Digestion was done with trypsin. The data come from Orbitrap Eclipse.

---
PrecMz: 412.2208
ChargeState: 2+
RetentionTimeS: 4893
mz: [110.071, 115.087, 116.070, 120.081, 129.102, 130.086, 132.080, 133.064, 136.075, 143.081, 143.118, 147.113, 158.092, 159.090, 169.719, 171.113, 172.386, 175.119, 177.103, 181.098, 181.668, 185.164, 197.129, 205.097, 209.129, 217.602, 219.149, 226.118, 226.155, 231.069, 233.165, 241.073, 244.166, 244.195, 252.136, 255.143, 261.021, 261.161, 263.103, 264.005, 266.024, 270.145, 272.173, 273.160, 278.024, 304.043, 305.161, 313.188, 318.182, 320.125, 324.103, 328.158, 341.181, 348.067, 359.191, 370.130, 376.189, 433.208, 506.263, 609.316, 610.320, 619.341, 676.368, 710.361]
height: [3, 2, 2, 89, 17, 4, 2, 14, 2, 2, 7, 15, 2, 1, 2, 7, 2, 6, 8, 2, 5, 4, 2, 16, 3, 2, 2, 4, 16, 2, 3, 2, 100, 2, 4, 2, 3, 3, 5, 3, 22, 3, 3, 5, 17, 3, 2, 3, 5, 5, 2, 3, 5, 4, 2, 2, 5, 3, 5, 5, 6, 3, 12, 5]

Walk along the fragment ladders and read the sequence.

Precursor (2+) at m/z 412.2208: neutral mass 822.427 Da.

y ladder, starting at 19.018 for water plus a proton, read from the C-terminus:
y1 147.113: +128.095 = K
y2 244.166: +97.053 = P
y3 359.191: +115.025 = D
y4 506.263: +147.072 = F
y5 619.341: +113.078 = L/I
y6 676.368: +57.027 = G
The gap from the last y ion to the whole peptide (MH+) is 147.07, which corresponds to F

We read the b series from the N-terminus, starting from a proton (1.007):
b2 205.097: +204.090 = maybe F + G; order not shown
b3 318.182: +113.085 = L/I

Matched to FGLFDPK, 822.428 Da calc. The ladders do not distinguish L from I.

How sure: very high
Interpreted peaks:
| m/z | ion |
|---|---|
| 244.166 | y2 |
| 120.081 | immonium F |
| 129.102 | y1-H2O |
| 226.155 | y2-H2O |
| 205.097 | b2 |
| 147.113 | y1 |
| 676.368 | y6 |
| 177.103 | a2 |
| 171.113 | int GL |
| 143.118 | int GL-CO |
| 318.182 | b3 |
| 506.263 | y4 |
| 263.103 | int FD |
| 341.181 | y3-H2O |
| 376.189 | int LFD |
| 130.086 | y1-NH3 |
| 233.165 | int LF-CO |
| 619.341 | y5 |
| 433.208 | int GLFD |
| 261.161 | int LF |
| 359.191 | y3 |